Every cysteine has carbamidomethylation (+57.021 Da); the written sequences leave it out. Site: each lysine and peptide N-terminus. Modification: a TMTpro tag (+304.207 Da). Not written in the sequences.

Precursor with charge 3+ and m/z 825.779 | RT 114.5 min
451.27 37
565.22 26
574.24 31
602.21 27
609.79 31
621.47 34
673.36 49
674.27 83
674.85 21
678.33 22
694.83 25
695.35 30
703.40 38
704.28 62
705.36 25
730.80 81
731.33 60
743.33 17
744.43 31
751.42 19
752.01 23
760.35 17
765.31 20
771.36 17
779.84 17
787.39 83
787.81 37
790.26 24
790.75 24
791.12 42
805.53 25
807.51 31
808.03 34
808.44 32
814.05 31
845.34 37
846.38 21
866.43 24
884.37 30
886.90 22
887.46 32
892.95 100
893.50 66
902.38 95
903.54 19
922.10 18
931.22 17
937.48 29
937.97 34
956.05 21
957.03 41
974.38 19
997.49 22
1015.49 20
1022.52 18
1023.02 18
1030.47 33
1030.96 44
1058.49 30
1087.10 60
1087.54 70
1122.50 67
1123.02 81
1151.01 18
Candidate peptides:
1) VVCANDALAELLGTAADALAGR (high)
Molecular formula: C99[13C]7H180N28[15N]2O35S | Theoretical neutral mass: 2474.3124 Da | Share of listed intensity explained: 34% | Backbone bonds with an ion: 10 of 21 | Organism: Streptomyces formicae | Precursor neutral mass: 2474.315 Da | Residues whose order the peaks leave open: V1-L11, D17-A18
Marked peaks:
602.21	y6
673.36	y7 +A
744.43	y8 +A
845.34	y9 +T
902.38	y10 +G
1015.49	y11 +L
730.80	b11^2
787.39	b12^2 +L
866.43	b14^2 +GT
937.97	b16^2 +AA
1030.96	b18^2 +DA
1087.54	b19^2 +L
1123.02	b20^2 +A
1151.01	b21^2 +G
884.37	y10-18
805.53	y17-18^2
846.38	y9 isotope
903.54	y10 isotope

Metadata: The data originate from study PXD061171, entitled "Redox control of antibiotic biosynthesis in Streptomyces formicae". organism=Streptomyces formicae. The sample: material: whole-cell biomass; medium: SFM agar; time: 5 days growth. Peptides were generated by digestion with trypsin. The fragmentation method was CID, and the measurements were made on Orbitrap Eclipse. Fragment masses are of low resolution, good to about 0.5 m/z.